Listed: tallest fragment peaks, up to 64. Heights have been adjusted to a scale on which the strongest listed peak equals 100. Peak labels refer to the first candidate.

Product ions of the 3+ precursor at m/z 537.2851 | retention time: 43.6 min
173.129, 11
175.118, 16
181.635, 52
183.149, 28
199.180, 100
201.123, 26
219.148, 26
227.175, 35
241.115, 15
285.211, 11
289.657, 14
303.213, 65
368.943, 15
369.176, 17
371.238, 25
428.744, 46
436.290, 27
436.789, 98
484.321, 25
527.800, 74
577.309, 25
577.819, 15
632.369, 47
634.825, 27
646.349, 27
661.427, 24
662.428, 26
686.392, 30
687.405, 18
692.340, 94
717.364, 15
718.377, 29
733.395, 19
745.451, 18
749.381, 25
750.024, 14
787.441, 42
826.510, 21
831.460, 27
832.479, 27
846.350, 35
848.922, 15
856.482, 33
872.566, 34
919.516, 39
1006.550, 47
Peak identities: 175.118 [y(1) +R], 303.213 [y(2) +K], 632.369 [y(5) +TID], 745.451 [y(6) +L], 832.479 [y(7) +S], 919.516 [y(8) +S], 1006.550 [y(9) +S], 577.309 [y(10) 2+ +F], 634.825 [y(11) 2+ +D], 692.340 [y(12) 2+ +D], 227.175 [b(2) +LL], 718.377 [b(13) 2+], 199.180 [a(2)]
Top hit: LLDDFSSSLTIDKR (almost certain)
Monoisotopic mass: 1608.8359 Da; Precursor error: -1.5 ppm; Backbone bonds with an ion: 10 of 13; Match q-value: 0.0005; Neutral mass: 1608.833 Da; Order not fixed by the main ion series: T10-D12

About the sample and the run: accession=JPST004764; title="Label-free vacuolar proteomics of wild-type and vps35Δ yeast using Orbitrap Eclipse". The sample was taken from Saccharomyces cerevisiae. Sample details: strain: BY4741; material: isolated vacuoles; genotype: wild type; time: stationary phase. The proteins were cleaved with trypsin. Spectra were recorded on Orbitrap Eclipse using HCD fragmentation.